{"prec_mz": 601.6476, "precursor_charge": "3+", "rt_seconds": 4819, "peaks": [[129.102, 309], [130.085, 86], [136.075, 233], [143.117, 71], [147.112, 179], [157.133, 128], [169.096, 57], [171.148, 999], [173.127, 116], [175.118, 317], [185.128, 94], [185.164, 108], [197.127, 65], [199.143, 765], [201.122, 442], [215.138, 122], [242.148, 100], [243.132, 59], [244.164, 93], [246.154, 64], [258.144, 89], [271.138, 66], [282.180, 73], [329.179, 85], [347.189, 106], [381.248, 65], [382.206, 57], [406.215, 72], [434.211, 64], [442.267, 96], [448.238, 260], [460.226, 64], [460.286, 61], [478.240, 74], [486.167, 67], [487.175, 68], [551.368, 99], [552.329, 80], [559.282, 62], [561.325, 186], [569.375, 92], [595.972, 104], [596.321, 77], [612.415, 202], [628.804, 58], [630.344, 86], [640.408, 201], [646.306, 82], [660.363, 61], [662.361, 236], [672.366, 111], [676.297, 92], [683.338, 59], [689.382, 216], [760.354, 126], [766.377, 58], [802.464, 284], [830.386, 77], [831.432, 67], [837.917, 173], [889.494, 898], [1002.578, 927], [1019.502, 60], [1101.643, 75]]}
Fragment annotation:
y1 147.112
y6 630.344
y13²⁺ 646.306
y17²⁺ 837.917
y1-H2O 129.102
y1-NH3 130.085
y2-H2O 258.144
b2-NH3 169.096
b4-NH3 382.206
prec-NH3³⁺ 595.972
Likeliest peptide: KGVNLPGAAVDLPAVSEK with a calcium ion in place of two protons (+37.947 Da) (unlocalised)
Reliability: very low, 35%
Runners-up: none
Neutral mass: 1801.921 Da

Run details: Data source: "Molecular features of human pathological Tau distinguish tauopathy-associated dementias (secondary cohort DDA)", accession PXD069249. The sample originates from Homo sapiens. Recorded for this sample: material: brain tissue, Brodmann area 39; extract: sarkosyl-insoluble fraction; clinical group: progressive supranuclear palsy. The digest was prepared with trypsin. Fragmentation: HCD; instrument: Q Exactive HF.